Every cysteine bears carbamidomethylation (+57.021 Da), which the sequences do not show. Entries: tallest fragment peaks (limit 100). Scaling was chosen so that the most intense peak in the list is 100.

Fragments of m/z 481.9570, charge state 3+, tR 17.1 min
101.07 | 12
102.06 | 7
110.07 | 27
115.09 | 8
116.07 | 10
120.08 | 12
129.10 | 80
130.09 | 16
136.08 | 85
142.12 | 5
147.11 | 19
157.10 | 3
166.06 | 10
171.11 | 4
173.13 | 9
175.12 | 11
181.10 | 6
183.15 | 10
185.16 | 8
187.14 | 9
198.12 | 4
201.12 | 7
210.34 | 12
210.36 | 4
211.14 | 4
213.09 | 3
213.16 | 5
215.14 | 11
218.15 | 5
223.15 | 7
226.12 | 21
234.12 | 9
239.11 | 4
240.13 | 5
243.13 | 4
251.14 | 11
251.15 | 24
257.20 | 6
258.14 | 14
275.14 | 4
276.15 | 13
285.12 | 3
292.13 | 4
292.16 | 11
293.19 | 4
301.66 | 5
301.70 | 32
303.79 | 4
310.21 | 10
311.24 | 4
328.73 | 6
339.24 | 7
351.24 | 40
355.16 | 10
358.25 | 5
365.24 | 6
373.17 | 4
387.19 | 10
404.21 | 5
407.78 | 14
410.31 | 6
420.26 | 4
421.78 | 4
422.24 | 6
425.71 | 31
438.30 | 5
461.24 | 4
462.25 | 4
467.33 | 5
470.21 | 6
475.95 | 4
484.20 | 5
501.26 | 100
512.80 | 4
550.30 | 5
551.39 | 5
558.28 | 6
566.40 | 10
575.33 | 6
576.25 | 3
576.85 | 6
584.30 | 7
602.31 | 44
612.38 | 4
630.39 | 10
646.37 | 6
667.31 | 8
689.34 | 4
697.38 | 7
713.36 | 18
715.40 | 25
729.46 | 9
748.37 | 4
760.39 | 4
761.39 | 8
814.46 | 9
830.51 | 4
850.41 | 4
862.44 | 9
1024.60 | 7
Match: YKKPIVLTPQEK
Reliability: high
Modified residues: none | Calculated mass: 1442.8497 Da | Error: -0.4 ppm | Matched intensity: 51% | Cleavages seen: 9 of 11 | Neutral mass: 1442.849 Da | Order not shown by the fragments: Y1-K2, P4-I5
Labelled peaks:
ion	m/z
y4+	501.26
imm Y	136.08
y1-H2O+	129.10
y5+	602.31
y6+	715.40
y1+	147.11
y1-NH3+	130.09
y2-H2O+	258.14
y2+	276.15
imm Q	101.07
y4++	251.14
b2+	292.16
int PQE	355.16
int PIV	310.21
b5+	630.39
y3-NH3+	387.19
b6+	729.46
y7+	814.46
y6-H2O+	697.38
int KPI	339.24
y5-H2O+	584.30
y9+	1024.60
imm E	102.06
b6++	365.24
y10++	576.85
int KKPI	467.33
y5++	301.66
int KPIV	438.30
y3+	404.21
b3+	420.26
b5-H2O+	612.38
b2-NH3+	275.14
p-H2O+++	475.95
b7++	421.78
y9++	512.80

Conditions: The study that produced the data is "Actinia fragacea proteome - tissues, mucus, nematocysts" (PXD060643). Organism(s): Actinia fragacea. The sample: extract: SDT buffer protein extract, trypsin digest. The digestion used trypsin. MS instrument: Q Exactive HF | fragmentation: HCD.